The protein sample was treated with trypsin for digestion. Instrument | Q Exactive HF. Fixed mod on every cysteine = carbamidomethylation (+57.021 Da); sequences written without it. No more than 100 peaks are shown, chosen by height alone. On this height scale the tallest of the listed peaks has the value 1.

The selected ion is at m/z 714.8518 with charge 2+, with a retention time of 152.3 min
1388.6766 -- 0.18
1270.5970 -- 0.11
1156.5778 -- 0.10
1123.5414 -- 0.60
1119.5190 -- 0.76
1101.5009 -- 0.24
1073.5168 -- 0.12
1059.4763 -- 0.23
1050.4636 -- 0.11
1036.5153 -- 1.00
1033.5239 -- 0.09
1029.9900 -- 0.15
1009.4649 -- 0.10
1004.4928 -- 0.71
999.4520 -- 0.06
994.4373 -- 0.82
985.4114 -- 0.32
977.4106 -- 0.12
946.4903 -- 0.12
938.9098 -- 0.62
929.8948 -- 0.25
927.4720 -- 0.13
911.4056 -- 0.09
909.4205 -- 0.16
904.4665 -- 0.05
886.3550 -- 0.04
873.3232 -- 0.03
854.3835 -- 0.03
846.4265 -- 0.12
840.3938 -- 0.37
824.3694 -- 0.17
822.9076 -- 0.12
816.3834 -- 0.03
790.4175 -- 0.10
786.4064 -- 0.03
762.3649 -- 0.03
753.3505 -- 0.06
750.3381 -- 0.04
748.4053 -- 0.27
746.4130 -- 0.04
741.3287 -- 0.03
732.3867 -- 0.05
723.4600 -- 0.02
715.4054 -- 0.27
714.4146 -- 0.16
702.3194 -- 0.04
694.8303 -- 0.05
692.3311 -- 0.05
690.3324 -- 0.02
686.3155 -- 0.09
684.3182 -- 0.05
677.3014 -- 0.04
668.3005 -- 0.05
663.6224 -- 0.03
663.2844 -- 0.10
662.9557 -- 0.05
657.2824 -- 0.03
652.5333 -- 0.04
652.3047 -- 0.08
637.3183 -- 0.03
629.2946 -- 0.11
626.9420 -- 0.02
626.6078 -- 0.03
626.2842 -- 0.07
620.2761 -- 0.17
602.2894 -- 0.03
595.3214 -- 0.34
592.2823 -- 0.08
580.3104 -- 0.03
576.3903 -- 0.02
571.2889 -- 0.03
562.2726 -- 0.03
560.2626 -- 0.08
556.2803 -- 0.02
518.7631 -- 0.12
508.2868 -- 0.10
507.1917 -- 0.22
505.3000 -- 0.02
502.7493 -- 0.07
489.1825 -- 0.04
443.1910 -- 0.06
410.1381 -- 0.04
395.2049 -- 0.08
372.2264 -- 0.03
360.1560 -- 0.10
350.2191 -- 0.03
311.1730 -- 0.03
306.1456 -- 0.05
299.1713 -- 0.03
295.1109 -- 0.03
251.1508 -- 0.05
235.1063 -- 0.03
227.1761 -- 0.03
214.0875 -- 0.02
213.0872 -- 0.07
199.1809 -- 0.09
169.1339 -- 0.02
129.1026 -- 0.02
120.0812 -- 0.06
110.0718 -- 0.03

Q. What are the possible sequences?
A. SAFSPVSTWMSTK (prob. 95%)

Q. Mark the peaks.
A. 652.3047 -> y5 | 753.3505 -> y6 | 840.3938 -> y7 | 1036.5153 -> y9 | 518.7631 -> y9(2+) | 1123.5414 -> y10 | 562.2726 -> y10(2+) | 1270.5970 -> y11 | 306.1456 -> b3 | 129.1026 -> y1-H2O | 571.2889 -> b6-H2O | 120.0812 -> immonium F

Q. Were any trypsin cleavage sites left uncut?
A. There are none.

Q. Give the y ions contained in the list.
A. y5, y6, y7, y9, y10 and y11.